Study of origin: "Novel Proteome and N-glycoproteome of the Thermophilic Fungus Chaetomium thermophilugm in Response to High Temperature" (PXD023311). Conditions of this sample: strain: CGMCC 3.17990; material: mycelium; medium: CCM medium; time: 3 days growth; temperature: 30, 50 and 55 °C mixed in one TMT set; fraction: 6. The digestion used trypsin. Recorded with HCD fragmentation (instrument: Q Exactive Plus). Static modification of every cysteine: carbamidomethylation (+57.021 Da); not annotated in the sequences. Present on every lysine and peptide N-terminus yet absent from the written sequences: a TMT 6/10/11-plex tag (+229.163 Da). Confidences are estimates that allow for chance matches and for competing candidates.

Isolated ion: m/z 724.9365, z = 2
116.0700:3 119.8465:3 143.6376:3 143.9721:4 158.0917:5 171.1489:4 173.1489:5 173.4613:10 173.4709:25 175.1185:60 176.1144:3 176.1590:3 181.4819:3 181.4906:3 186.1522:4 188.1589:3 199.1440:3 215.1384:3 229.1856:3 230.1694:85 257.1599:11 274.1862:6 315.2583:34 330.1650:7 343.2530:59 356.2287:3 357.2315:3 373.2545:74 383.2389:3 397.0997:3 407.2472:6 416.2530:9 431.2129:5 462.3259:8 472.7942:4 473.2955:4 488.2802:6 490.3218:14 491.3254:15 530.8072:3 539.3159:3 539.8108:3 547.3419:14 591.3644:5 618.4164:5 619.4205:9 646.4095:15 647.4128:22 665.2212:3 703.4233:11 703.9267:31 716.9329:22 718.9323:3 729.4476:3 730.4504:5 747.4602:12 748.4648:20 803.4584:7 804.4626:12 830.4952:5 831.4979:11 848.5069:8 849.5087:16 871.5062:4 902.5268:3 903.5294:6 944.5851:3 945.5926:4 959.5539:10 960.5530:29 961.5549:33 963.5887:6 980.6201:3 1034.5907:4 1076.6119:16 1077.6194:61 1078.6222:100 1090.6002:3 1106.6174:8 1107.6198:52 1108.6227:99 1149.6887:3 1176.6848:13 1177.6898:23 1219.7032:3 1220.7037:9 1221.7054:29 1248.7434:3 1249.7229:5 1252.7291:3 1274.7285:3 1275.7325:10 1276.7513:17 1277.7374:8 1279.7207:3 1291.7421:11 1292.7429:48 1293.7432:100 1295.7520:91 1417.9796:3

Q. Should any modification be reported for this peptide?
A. No, none.

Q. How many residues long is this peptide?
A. 11 residues.

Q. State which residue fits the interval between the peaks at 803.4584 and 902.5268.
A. Delta = 99.0684; match: valine (V) (residue mass 99.0684).

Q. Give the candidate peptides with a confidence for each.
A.
1. LFGVTTLDVVR - confident

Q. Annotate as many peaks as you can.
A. 158.0917 (y1-NH3), 175.1185 (y1), 230.1694 (cleaved tag), 257.1599 (y2-NH3), 274.1862 (y2), 315.2583 (a1), 330.1650 (int. TLD), 343.2530 (b1), 356.2287 (y3-NH3), 373.2545 (y3), 431.2129 (int. TTLD), 462.3259 (a2), 488.2802 (y4), 490.3218 (b2), 547.3419 (b3), 618.4164 (a4), 646.4095 (b4), 729.4476 (b5-H2O), 747.4602 (b5), 803.4584 (y7), 830.4952 (b6-H2O), 848.5069 (b6), 902.5268 (y8), 959.5539 (y9), 1076.6119 (b8), 1106.6174 (y10)

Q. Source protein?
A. Malate dehydrogenase (CTHT_0032190, G0S4Z3, Chaetomium thermophilum), residues 162 to 172.